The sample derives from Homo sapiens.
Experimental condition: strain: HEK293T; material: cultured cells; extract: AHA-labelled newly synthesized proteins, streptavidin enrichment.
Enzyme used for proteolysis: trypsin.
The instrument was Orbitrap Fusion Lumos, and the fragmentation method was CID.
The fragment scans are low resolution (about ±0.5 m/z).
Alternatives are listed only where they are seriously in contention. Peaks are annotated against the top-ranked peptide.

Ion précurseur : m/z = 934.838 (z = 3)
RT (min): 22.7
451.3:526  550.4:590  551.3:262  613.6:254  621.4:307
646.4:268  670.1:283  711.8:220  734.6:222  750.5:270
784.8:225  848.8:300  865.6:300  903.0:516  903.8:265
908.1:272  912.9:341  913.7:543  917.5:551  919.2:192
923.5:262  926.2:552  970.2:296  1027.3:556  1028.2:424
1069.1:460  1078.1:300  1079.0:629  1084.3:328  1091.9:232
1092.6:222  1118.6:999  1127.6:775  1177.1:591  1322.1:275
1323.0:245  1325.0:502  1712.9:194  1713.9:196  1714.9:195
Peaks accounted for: y1 (451.3), y2 (550.4), y4 (750.5), y5 (865.6), y17++ (1091.9), b4 (621.4), b10++ (613.6), b11++ (670.1), b14++ (848.8), b15++ (912.9), b17++ (1027.3), b12-NH3++ or b12-H2O++ (711.8), b13++ or y19-H2O+++ (784.8), y2 isotope (551.3)
Proposed peptides:
1) [TMTpro]-GAGMPGQHGQITQQELDTVVK[TMTpro] [99%]
Formula: C108[13C]14H202N30[15N]4O38S
Theoretical neutral mass: 2801.4991 Da
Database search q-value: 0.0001
Source protein: Protein ERGIC-53 (LMAN1, P49257)
Position in protein: 374-394